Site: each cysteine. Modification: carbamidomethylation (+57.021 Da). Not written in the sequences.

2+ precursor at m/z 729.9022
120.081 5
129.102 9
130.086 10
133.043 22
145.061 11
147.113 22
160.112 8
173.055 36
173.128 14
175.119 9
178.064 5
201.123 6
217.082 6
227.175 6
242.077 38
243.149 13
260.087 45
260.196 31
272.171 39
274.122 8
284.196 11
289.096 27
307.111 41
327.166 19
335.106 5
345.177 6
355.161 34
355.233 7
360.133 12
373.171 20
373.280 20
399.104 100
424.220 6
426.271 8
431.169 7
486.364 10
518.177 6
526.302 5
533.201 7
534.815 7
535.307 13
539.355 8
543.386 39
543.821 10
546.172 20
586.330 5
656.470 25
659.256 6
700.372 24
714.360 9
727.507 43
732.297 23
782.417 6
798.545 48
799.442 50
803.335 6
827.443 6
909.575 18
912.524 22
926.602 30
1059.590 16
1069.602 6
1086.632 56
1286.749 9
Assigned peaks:
y10: 1086.632
y8: 798.545
b2: 260.087
y7: 727.507
y5: 543.386
b2-H2O: 242.077
b1: 173.055
b3-H2O: 355.161
y2: 260.196
y9: 926.602
int. CQ: 289.096
y6: 656.470
b6: 732.297
y1: 147.113
C(cam) immonium: 133.043
y3: 373.280
b3: 373.171
y9-NH3: 909.575
int. SL-CO: 173.128
y10-NH3^2+: 535.307
int. CQA: 360.133
int. LGL: 284.196
a1: 145.061
y4: 486.364
y10^2+: 543.821
y1-NH3: 130.086
y12: 1286.749
y1-H2O: 129.102
int. LC: 274.122
int. CQAA: 431.169
int. ALGL: 355.233
b4: 533.201
int. LI: 227.175
y10-NH3: 1069.602
a3: 345.177
int. SL: 201.123
b7: 803.335
Peptide matches:
1) [+43.0058]-ESLCQAALGLILK 0.90
PTMs: carbamylation on the N-terminus
Chemical formula: C63H111N17O20S
Error: -0.9 ppm
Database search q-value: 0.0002
From protein: Methylcrotonoyl-CoA carboxylase subunit alpha, mitochondrial (MCCC1, Q96RQ3)

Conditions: The sample derives from Homo sapiens. Sample details: strain: LX-2; material: hepatic stellate cells (live-cell labeling); comparison: 10 µM DP-PT probe versus no-probe control. Protein cleavage by trypsin. Instrument and fragmentation method: Q Exactive, HCD.